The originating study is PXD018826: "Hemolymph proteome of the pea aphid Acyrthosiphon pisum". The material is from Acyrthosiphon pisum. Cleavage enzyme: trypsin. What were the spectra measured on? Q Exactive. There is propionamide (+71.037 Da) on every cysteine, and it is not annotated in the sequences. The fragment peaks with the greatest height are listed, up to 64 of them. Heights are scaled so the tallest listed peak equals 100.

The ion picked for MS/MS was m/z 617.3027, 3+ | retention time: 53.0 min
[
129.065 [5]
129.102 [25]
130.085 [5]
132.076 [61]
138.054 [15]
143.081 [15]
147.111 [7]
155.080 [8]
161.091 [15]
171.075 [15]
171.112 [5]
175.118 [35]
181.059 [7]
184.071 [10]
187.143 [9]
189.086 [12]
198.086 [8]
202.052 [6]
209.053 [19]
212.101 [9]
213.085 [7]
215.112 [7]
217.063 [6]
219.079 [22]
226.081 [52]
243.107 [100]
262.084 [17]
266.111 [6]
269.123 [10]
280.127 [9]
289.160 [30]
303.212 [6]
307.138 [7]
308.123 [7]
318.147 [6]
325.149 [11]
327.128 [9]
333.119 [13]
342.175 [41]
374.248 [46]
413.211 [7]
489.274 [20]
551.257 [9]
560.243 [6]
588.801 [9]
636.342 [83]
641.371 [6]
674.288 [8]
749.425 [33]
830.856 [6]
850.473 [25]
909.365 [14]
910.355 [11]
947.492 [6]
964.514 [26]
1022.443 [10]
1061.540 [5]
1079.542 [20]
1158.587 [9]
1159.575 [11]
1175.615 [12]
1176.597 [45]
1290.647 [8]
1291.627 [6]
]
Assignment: NQVAM(ox)NPN(deam)NTIFDAKR
Assignment confidence: very likely, 95%
Mods: oxidation on M5 and deamidation on N8
Molecular formula: C77H124N24O27S
Calculated monoisotopic mass: 1848.8788 Da
Precursor error: +4.0 ppm
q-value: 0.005
Neutral mass: 1848.886 Da
Order not shown by the fragments: N1-Q2
Identified fragments: 171.112 -> int. VA; 175.118 -> y1; 212.101 -> int. NP; 213.085 -> int. PN(deam); 215.112 -> a2; 219.079 -> int. AM(ox); 226.081 -> b2-NH3; 243.107 -> b2; 262.084 -> int. M(ox)N; 303.212 -> y2; 318.147 -> int. VAM(ox); 325.149 -> b3-NH3; 327.128 -> int. NPN(deam); 333.119 -> int. AM(ox)N; 342.175 -> b3; 374.248 -> y3; 413.211 -> b4; 489.274 -> y4; 560.243 -> b5; 588.801 -> y10++; 636.342 -> y5; 674.288 -> b6; 749.425 -> y6; 850.473 -> y7; 947.492 -> y8-NH3; 964.514 -> y8; 1061.540 -> y9-H2O; 1079.542 -> y9; 1158.587 -> y10-H2O; 1159.575 -> y10-NH3; 1176.597 -> y10; 1290.647 -> y11